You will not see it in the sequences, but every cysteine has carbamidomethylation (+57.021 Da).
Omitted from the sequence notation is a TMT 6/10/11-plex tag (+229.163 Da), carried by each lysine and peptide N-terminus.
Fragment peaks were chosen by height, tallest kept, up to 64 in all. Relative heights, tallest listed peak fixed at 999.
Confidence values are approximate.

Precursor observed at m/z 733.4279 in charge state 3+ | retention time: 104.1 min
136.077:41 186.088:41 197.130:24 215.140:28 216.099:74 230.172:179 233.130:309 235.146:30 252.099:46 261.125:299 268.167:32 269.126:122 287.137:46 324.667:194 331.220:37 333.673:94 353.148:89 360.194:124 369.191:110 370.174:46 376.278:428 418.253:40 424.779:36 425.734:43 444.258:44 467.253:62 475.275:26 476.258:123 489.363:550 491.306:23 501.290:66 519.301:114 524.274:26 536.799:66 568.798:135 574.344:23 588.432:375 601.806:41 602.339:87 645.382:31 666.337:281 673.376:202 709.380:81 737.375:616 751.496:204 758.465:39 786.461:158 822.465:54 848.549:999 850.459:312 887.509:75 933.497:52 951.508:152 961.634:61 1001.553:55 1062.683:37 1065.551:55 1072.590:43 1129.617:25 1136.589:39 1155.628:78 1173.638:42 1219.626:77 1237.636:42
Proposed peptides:
#1 TSTM[Oxidation]ALTNATLPYVLK: 99%
Elemental formula: C93[13C]8H170N20[15N]2O29S; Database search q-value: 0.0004; Taxon: Desulfitobacterium hafniense; Precursor neutral mass: 2197.262 Da
What each peak is: 376.278 y1, 489.363 y2, 588.432 y3, 751.496 y4, 848.549 y5, 424.779 y5 2+, 961.634 y6, 1062.683 y7, 331.220 b1, 418.253 b2, 519.301 b3, 666.337 b4, 737.375 b5, 850.459 b6, 951.508 b7, 1065.551 b8, 1136.589 b9, 1237.636 b10, 501.290 b3-H2O, 602.339 b4-CH4SO, 673.376 b5-CH4SO, 786.461 b6-CH4SO, 887.509 b7-CH4SO, 933.497 b7-H2O, 1001.553 b8-CH4SO, 1072.590 b9-CH4SO, 1173.638 b10-CH4SO, 1219.626 b10-H2O, 491.306 a3, 709.380 a5, 822.465 a6, 186.088 int. NA, 197.130 int. LT-H2O, 215.140 int. LT, 216.099 int. TN, 233.130 int. PY-CO, 261.125 int. PY, 269.126 int. TNA-H2O, 287.137 int. TNA, 360.194 int. PYV, 136.077 Imm-Y, 230.172 whole tag

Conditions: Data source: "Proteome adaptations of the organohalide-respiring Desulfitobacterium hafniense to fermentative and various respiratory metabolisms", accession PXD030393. The origin of the sample is Desulfitobacterium hafniense DCB-2. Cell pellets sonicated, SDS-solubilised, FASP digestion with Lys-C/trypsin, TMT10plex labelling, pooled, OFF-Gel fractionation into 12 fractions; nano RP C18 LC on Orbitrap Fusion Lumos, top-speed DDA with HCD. Digestion of the proteins employed trypsin. The mass spectrometer used was Orbitrap Fusion Lumos, with HCD as the fragmentation method.